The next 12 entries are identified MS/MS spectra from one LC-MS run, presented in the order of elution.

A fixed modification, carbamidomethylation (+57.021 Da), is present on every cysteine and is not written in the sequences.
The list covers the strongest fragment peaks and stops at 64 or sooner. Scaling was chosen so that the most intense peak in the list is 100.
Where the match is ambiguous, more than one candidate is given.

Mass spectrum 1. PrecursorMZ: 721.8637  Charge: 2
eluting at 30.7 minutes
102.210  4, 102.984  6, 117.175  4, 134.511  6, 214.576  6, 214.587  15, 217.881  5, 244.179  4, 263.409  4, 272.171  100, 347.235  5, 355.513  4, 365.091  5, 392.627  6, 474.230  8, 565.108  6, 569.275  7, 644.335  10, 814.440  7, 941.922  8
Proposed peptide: VSAQNEK[Acetyl]GISDPR
Assignment confidence: highly likely, 90%
Matched peaks:
102.210  4 [?], 102.984  6 [?], 117.175  4 [?], 134.511  6 [?], 214.576  6 [?], 214.587  15 [?], 217.881  5 [?], 244.179  4 [?], 263.409  4 [?], 272.171  100 [y_2], 347.235  5 [?], 355.513  4 [?], 365.091  5 [?], 392.627  6 [?], 474.230  8 [y_4], 565.108  6 [?], 569.275  7 [?], 644.335  10 [y_6], 814.440  7 [y_7], 941.922  8 [?]

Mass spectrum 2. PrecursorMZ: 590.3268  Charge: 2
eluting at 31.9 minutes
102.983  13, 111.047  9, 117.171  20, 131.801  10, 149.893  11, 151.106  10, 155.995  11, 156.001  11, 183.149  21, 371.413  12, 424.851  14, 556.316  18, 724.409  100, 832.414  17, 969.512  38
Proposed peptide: PLSGTPAPNK[Acetyl]R
Assignment confidence: highly likely, 90%
Matched peaks:
102.983  13 [?], 111.047  9 [?], 117.171  20 [?], 131.801  10 [?], 149.893  11 [?], 151.106  10 [?], 155.995  11 [?], 156.001  11 [?], 183.149  21 [a_2], 371.413  12 [?], 424.851  14 [?], 556.316  18 [y_4], 724.409  100 [y_6], 832.414  17 [?], 969.512  38 [y_9]

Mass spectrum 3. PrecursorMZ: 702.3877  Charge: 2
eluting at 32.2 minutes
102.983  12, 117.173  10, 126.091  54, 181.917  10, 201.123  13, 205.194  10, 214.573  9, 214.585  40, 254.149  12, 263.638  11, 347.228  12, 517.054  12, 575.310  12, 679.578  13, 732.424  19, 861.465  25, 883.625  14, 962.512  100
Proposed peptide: VTAK[Acetyl]TEGGATVTVK
Assignment confidence: highly likely, 90%
Matched peaks:
102.983  12 [?], 117.173  10 [?], 126.091  54 [Imm-K(ac)-NH3], 181.917  10 [?], 201.123  13 [b_2], 205.194  10 [?], 214.573  9 [?], 214.585  40 [?], 254.149  12 [b_3-H2O], 263.638  11 [?], 347.228  12 [y_3], 517.054  12 [?], 575.310  12 [?], 679.578  13 [?], 732.424  19 [y_8], 861.465  25 [y_9], 883.625  14 [?], 962.512  100 [y_10]

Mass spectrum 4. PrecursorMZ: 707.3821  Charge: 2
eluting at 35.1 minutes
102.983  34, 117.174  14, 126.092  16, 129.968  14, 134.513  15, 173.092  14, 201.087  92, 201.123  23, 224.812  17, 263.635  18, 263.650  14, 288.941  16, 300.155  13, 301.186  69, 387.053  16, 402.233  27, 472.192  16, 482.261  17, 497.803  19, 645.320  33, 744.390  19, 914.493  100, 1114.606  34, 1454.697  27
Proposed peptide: AEVTVK[Acetyl]VQDTPGK
Assignment confidence: almost certain, 99%
Matched peaks:
102.983  34 [?], 117.174  14 [?], 126.092  16 [Imm-K(ac)-NH3], 129.968  14 [?], 134.513  15 [?], 173.092  14 [a_2], 201.087  92 [b_2], 201.123  23 [VT internal], 224.812  17 [?], 263.635  18 [?], 263.650  14 [?], 288.941  16 [?], 300.155  13 [b_3], 301.186  69 [y_3], 387.053  16 [?], 402.233  27 [y_4], 472.192  16 [?], 482.261  17 [b_5-H2O], 497.803  19 [?], 645.320  33 [y_6], 744.390  19 [y_7], 914.493  100 [y_8], 1114.606  34 [y_10], 1454.697  27 [?]

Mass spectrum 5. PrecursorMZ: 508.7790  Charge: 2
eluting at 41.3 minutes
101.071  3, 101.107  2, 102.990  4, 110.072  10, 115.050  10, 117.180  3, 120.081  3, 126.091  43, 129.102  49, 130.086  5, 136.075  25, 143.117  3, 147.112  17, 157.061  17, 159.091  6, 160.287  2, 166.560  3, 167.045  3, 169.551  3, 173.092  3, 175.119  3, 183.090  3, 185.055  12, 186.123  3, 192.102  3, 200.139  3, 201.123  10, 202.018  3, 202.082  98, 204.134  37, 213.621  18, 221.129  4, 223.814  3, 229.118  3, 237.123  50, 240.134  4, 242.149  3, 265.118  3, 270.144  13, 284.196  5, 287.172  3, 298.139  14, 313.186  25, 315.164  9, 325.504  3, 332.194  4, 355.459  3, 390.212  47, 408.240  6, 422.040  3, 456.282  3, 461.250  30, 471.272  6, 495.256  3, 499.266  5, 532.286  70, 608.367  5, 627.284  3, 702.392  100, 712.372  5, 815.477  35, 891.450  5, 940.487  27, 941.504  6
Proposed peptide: SNIK[Acetyl]AAWGK
Assignment confidence: almost certain, 99%
Matched peaks:
101.071  3 [?], 101.107  2 [Imm-K], 102.990  4 [?], 110.072  10 [?], 115.050  10 [?], 117.180  3 [?], 120.081  3 [?], 126.091  43 [Imm-K(ac)-NH3], 129.102  49 [y_1-H2O], 130.086  5 [y_1-NH3], 136.075  25 [?], 143.117  3 [Imm-K(ac)], 147.112  17 [y_1], 157.061  17 [?], 159.091  6 [Imm-W], 160.287  2 [?], 166.560  3 [?], 167.045  3 [?], 169.551  3 [?], 173.092  3 [?], 175.119  3 [?], 183.090  3 [?], 185.055  12 [b_2-NH3], 186.123  3 [y_2-H2O], 192.102  3 [?], 200.139  3 [?], 201.123  10 [?], 202.018  3 [?], 202.082  98 [b_2], 204.134  37 [y_2], 213.621  18 [?], 221.129  4 [?], 223.814  3 [?], 229.118  3 [?], 237.123  50 [?], 240.134  4 [?], 242.149  3 [K[Acetyl]A internal], 265.118  3 [?], 270.144  13 [b_5-NH3++], 284.196  5 [IK[Acetyl] internal], 287.172  3 [a_3], 298.139  14 [b_3-NH3], 313.186  25 [K[Acetyl]AA internal], 315.164  9 [b_3], 325.504  3 [?], 332.194  4 [?], 355.459  3 [?], 390.212  47 [y_3], 408.240  6 [y_7++], 422.040  3 [?], 456.282  3 [?], 461.250  30 [y_4], 471.272  6 [?], 495.256  3 [?], 499.266  5 [K[Acetyl]AAW internal], 532.286  70 [y_5], 608.367  5 [?], 627.284  3 [?], 702.392  100 [y_6], 712.372  5 [?], 815.477  35 [y_7], 891.450  5 [?], 940.487  27 [?], 941.504  6 [?]

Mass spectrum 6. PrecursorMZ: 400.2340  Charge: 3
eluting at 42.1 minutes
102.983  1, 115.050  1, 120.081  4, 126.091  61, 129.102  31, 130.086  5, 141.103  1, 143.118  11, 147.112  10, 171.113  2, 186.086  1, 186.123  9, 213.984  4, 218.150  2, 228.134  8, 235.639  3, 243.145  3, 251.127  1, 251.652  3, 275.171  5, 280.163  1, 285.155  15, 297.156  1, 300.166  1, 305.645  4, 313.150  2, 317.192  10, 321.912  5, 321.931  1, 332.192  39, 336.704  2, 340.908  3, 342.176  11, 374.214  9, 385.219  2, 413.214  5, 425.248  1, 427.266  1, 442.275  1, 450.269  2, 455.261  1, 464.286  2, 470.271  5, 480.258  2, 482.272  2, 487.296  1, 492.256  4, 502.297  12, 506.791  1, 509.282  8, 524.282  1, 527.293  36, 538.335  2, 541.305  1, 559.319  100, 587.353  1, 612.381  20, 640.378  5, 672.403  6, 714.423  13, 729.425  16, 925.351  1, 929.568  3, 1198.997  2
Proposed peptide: AK[Acetyl]RELGQLNK
Assignment confidence: highly likely, 90%
Matched peaks:
102.983  1 [?], 115.050  1 [?], 120.081  4 [?], 126.091  61 [Imm-K(ac)-NH3], 129.102  31 [y_1-H2O], 130.086  5 [y_1-NH3], 141.103  1 [?], 143.118  11 [Imm-K(ac)], 147.112  10 [y_1], 171.113  2 [?], 186.086  1 [?], 186.123  9 [?], 213.984  4 [?], 218.150  2 [?], 228.134  8 [?], 235.639  3 [?], 243.145  3 [y_2-H2O], 251.127  1 [?], 251.652  3 [y_4++], 275.171  5 [?], 280.163  1 [y_5++], 285.155  15 [?], 297.156  1 [?], 300.166  1 [?], 305.645  4 [?], 313.150  2 [?], 317.192  10 [?], 321.912  5 [?], 321.931  1 [?], 332.192  39 [?], 336.704  2 [y_6++], 340.908  3 [?], 342.176  11 [?], 374.214  9 [?], 385.219  2 [?], 413.214  5 [GQLN internal], 425.248  1 [?], 427.266  1 [?], 442.275  1 [?], 450.269  2 [?], 455.261  1 [?], 464.286  2 [?], 470.271  5 [y_8-H2O++], 480.258  2 [?], 482.272  2 [?], 487.296  1 [?], 492.256  4 [?], 502.297  12 [y_4], 506.791  1 [?], 509.282  8 [b_4-H2O], 524.282  1 [?], 527.293  36 [b_4], 538.335  2 [?], 541.305  1 [?], 559.319  100 [y_5], 587.353  1 [?], 612.381  20 [a_5], 640.378  5 [b_5], 672.403  6 [y_6], 714.423  13 [?], 729.425  16 [?], 925.351  1 [?], 929.568  3 [?], 1198.997  2 [?]

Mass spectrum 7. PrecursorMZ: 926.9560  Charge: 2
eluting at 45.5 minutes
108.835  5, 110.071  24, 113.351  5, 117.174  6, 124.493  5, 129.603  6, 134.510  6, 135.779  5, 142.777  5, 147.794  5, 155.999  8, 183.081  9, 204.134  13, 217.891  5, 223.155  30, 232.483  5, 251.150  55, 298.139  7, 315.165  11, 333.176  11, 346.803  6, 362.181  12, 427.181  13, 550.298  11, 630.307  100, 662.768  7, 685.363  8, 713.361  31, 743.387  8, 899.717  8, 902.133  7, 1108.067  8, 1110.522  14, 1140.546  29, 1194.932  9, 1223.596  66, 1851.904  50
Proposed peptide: HLEK[Acetyl]YGPNELPAEEGK
Assignment confidence: highly likely, 90%
Matched peaks:
108.835  5 [?], 110.071  24 [Imm-H], 113.351  5 [?], 117.174  6 [?], 124.493  5 [?], 129.603  6 [?], 134.510  6 [?], 135.779  5 [?], 142.777  5 [?], 147.794  5 [?], 155.999  8 [?], 183.081  9 [?], 204.134  13 [y_2], 217.891  5 [?], 223.155  30 [a_2], 232.483  5 [?], 251.150  55 [b_2], 298.139  7 [PAE internal], 315.165  11 [y_3-H2O], 333.176  11 [y_3], 346.803  6 [?], 362.181  12 [b_3-H2O], 427.181  13 [PAEE internal], 550.298  11 [b_4], 630.307  100 [y_6], 662.768  7 [?], 685.363  8 [a_5], 713.361  31 [b_5], 743.387  8 [y_7], 899.717  8 [?], 902.133  7 [?], 1108.067  8 [?], 1110.522  14 [b_9], 1140.546  29 [y_11], 1194.932  9 [?], 1223.596  66 [b_10], 1851.904  50 [?]

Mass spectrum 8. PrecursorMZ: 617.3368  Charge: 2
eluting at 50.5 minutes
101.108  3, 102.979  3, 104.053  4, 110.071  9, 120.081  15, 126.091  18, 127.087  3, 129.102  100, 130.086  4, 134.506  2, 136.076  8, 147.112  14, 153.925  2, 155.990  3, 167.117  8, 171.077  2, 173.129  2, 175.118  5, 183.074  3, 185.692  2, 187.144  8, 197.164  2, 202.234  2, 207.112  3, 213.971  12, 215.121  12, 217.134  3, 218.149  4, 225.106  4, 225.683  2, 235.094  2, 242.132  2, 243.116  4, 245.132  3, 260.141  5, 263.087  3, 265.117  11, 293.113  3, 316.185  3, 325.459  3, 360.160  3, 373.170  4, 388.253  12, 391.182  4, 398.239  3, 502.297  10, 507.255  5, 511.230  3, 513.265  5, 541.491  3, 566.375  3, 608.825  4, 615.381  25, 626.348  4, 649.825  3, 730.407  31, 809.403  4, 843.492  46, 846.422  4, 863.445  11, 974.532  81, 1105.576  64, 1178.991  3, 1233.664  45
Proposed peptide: KMMLDLNK[Acetyl]AK
Assignment confidence: almost certain, 99%
Matched peaks:
101.108  3 [a_1], 102.979  3 [?], 104.053  4 [Imm-M], 110.071  9 [?], 120.081  15 [?], 126.091  18 [Imm-K(ac)-NH3], 127.087  3 [?], 129.102  100 [y_1-H2O], 130.086  4 [y_1-NH3], 134.506  2 [?], 136.076  8 [?], 147.112  14 [y_1], 153.925  2 [?], 155.990  3 [?], 167.117  8 [?], 171.077  2 [?], 173.129  2 [?], 175.118  5 [?], 183.074  3 [?], 185.692  2 [?], 187.144  8 [?], 197.164  2 [?], 202.234  2 [?], 207.112  3 [?], 213.971  12 [?], 215.121  12 [?], 217.134  3 [ML-CO internal], 218.149  4 [y_2], 225.106  4 [?], 225.683  2 [?], 235.094  2 [MM-CO internal], 242.132  2 [b_2-H2O], 243.116  4 [b_2-NH3], 245.132  3 [ML internal], 260.141  5 [b_2], 263.087  3 [MM internal], 265.117  11 [?], 293.113  3 [?], 316.185  3 [?], 325.459  3 [?], 360.160  3 [MLD internal], 373.170  4 [b_3-H2O], 388.253  12 [y_3], 391.182  4 [b_3], 398.239  3 [LNK[Acetyl] internal], 502.297  10 [y_4], 507.255  5 [?], 511.230  3 [?], 513.265  5 [DLNK[Acetyl] internal], 541.491  3 [?], 566.375  3 [?], 608.825  4 [parent-NH3++], 615.381  25 [y_5], 626.348  4 [?], 649.825  3 [?], 730.407  31 [y_6], 809.403  4 [?], 843.492  46 [y_7], 846.422  4 [b_7], 863.445  11 [?], 974.532  81 [y_8], 1105.576  64 [y_9], 1178.991  3 [?], 1233.664  45 [parent]

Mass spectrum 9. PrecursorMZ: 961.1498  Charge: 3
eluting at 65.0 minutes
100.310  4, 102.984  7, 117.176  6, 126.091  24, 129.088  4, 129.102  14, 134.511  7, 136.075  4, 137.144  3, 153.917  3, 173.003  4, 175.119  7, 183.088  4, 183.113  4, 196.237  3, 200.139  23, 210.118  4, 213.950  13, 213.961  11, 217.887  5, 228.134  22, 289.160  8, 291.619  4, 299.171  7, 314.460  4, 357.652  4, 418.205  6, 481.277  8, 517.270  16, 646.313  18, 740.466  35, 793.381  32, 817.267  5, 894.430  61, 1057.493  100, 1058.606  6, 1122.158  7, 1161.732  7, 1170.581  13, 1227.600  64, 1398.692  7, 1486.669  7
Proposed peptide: NLASLKIPSAEMNDK[Acetyl]GLYTFEVENR
Assignment confidence: almost certain, 98%
Matched peaks:
100.310  4 [?], 102.984  7 [?], 117.176  6 [?], 126.091  24 [Imm-K(ac)-NH3], 129.088  4 [?], 129.102  14 [?], 134.511  7 [?], 136.075  4 [Imm-Y], 137.144  3 [?], 153.917  3 [?], 173.003  4 [?], 175.119  7 [y_1], 183.088  4 [?], 183.113  4 [?], 196.237  3 [?], 200.139  23 [a_2], 210.118  4 [?], 213.950  13 [?], 213.961  11 [?], 217.887  5 [?], 228.134  22 [b_2], 289.160  8 [y_2], 291.619  4 [?], 299.171  7 [b_3], 314.460  4 [?], 357.652  4 [?], 418.205  6 [y_3], 481.277  8 [b_5-H2O], 517.270  16 [y_4], 646.313  18 [y_5], 740.466  35 [b_7], 793.381  32 [y_6], 817.267  5 [?], 894.430  61 [y_7], 1057.493  100 [y_8], 1058.606  6 [?], 1122.158  7 [?], 1161.732  7 [?], 1170.581  13 [y_9], 1227.600  64 [y_10], 1398.692  7 [?], 1486.669  7 [?]

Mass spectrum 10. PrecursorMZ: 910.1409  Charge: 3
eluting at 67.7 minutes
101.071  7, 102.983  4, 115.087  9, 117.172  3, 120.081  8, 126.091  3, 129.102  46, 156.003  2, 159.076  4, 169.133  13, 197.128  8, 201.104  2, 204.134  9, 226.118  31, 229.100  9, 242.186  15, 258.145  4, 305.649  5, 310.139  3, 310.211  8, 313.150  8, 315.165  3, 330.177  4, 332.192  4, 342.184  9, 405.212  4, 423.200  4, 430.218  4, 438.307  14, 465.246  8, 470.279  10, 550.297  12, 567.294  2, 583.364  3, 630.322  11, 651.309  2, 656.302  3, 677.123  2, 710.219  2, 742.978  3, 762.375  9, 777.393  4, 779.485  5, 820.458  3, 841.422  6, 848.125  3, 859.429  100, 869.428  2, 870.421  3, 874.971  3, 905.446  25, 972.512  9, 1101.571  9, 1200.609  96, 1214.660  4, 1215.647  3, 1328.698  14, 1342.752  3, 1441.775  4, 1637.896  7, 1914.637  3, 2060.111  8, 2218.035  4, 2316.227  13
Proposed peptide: DAPQSK[Acetyl]FFQPVLKPMLPPDAFQGK
Assignment confidence: highly likely, 90%
Matched peaks:
101.071  7 [Imm-Q], 102.983  4 [?], 115.087  9 [?], 117.172  3 [?], 120.081  8 [Imm-F], 126.091  3 [Imm-K(ac)-NH3], 129.102  46 [y_1-H2O], 156.003  2 [?], 159.076  4 [a_2], 169.133  13 [PV-CO internal], 197.128  8 [PV internal], 201.104  2 [PM-CO internal], 204.134  9 [y_2], 226.118  31 [PQ internal], 229.100  9 [PM internal], 242.186  15 [LK internal], 258.145  4 [SK[Acetyl] internal], 305.649  5 [?], 310.139  3 [PPD internal], 310.211  8 [PVL internal], 313.150  8 [PQS internal], 315.165  3 [y_3-NH3], 330.177  4 [?], 332.192  4 [y_3], 342.184  9 [PML internal], 405.212  4 [SK[Acetyl]F internal], 423.200  4 [FFQ internal], 430.218  4 [y_8++], 438.307  14 [PVLK internal], 465.246  8 [K[Acetyl]FF internal], 470.279  10 [LKPM internal], 550.297  12 [y_5], 567.294  2 [?], 583.364  3 [?], 630.322  11 [PQSK[Acetyl]F internal], 651.309  2 [b_6-H2O], 656.302  3 [PPDAFQ internal], 677.123  2 [?], 710.219  2 [?], 742.978  3 [?], 762.375  9 [y_7], 777.393  4 [PQSK[Acetyl]FF internal], 779.485  5 [?], 820.458  3 [?], 841.422  6 [y_8-H2O], 848.125  3 [y_22+++], 859.429  100 [y_8], 869.428  2 [?], 870.421  3 [?], 874.971  3 [y_16-NH3++], 905.446  25 [?], 972.512  9 [y_9], 1101.571  9 [?], 1200.609  96 [y_11], 1214.660  4 [?], 1215.647  3 [?], 1328.698  14 [y_12], 1342.752  3 [?], 1441.775  4 [y_13], 1637.896  7 [y_15], 1914.637  3 [?], 2060.111  8 [y_18], 2218.035  4 [?], 2316.227  13 [?]

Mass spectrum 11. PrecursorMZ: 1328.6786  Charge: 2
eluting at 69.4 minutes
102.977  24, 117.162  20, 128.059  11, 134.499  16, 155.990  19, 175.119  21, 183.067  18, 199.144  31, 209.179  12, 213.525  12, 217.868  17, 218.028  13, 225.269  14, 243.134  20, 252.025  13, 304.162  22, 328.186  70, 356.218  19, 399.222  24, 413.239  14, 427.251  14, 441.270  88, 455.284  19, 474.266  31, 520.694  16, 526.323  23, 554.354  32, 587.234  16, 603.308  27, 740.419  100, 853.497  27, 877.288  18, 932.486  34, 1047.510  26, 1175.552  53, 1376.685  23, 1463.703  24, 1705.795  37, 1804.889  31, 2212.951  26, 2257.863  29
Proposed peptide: VVELLADIVQNSSLEDSQIEK[Acetyl]ER
Assignment confidence: almost certain, 99%
Matched peaks:
102.977  24 [?], 117.162  20 [?], 128.059  11 [?], 134.499  16 [?], 155.990  19 [?], 175.119  21 [y_1], 183.067  18 [?], 199.144  31 [b_2], 209.179  12 [?], 213.525  12 [?], 217.868  17 [?], 218.028  13 [?], 225.269  14 [?], 243.134  20 [EL internal], 252.025  13 [?], 304.162  22 [y_2], 328.186  70 [b_3], 356.218  19 [ELL internal], 399.222  24 [ADIV internal], 413.239  14 [IEK[Acetyl] internal], 427.251  14 [ELLA internal], 441.270  88 [b_4], 455.284  19 [VELL internal], 474.266  31 [y_3], 520.694  16 [?], 526.323  23 [?], 554.354  32 [b_5], 587.234  16 [?], 603.308  27 [y_4], 740.419  100 [b_7], 853.497  27 [b_8], 877.288  18 [?], 932.486  34 [?], 1047.510  26 [?], 1175.552  53 [y_9], 1376.685  23 [?], 1463.703  24 [?], 1705.795  37 [?], 1804.889  31 [?], 2212.951  26 [?], 2257.863  29 [?]

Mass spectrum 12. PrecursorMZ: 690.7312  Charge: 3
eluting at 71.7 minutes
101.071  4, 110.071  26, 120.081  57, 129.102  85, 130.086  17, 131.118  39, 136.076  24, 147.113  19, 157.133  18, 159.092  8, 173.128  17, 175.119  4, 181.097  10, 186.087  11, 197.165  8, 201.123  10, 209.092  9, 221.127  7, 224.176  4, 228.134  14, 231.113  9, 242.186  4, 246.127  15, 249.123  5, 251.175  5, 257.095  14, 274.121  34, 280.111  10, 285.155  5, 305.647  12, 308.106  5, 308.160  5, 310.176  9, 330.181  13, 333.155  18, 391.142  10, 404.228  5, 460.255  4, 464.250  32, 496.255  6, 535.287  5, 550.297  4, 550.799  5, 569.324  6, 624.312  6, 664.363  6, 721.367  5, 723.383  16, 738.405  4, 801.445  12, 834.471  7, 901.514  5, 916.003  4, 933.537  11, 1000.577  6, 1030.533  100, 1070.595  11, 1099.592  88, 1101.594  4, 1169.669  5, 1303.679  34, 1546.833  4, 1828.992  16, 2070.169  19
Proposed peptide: KLDLFANVVHVK[Acetyl]SLPGYK
Assignment confidence: almost certain, 99%
Matched peaks:
101.071  4 [?], 110.071  26 [Imm-H], 120.081  57 [Imm-F], 129.102  85 [y_1-H2O], 130.086  17 [y_1-NH3], 131.118  39 [?], 136.076  24 [Imm-Y], 147.113  19 [y_1], 157.133  18 [?], 159.092  8 [?], 173.128  17 [?], 175.119  4 [?], 181.097  10 [?], 186.087  11 [?], 197.165  8 [?], 201.123  10 [?], 209.092  9 [?], 221.127  7 [?], 224.176  4 [b_2-H2O], 228.134  14 [?], 231.113  9 [?], 242.186  4 [b_2], 246.127  15 [?], 249.123  5 [?], 251.175  5 [?], 257.095  14 [?], 274.121  34 [?], 280.111  10 [?], 285.155  5 [ANV internal], 305.647  12 [?], 308.106  5 [?], 308.160  5 [?], 310.176  9 [y_2], 330.181  13 [?], 333.155  18 [FAN internal], 391.142  10 [?], 404.228  5 [?], 460.255  4 [?], 464.250  32 [y_4], 496.255  6 [?], 535.287  5 [?], 550.297  4 [?], 550.799  5 [?], 569.324  6 [b_10++], 624.312  6 [?], 664.363  6 [y_6], 721.367  5 [?], 723.383  16 [?], 738.405  4 [?], 801.445  12 [?], 834.471  7 [y_7], 901.514  5 [b_8], 916.003  4 [?], 933.537  11 [y_8], 1000.577  6 [b_9], 1030.533  100 [?], 1070.595  11 [y_9], 1099.592  88 [?], 1101.594  4 [?], 1169.669  5 [y_10], 1303.679  34 [?], 1546.833  4 [?], 1828.992  16 [y_16], 2070.169  19 [parent]

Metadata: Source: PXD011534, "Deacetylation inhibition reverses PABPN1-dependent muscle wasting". Source organism: Mus musculus. The study asks how reduced PABPN1 levels cause muscle wasting by comparing proteome and acetylome of mouse muscles expressing shRNA against PABPN1 with control muscles. Acetylated peptides were enriched with anti-acetyl-lysine beads and analysed alongside total proteomes. The sample: genotype: PABPN1 knockdown (shRNA); extract: acetyl-lysine peptide enrichment. The digestion used trypsin. Which instrument? Q Exactive.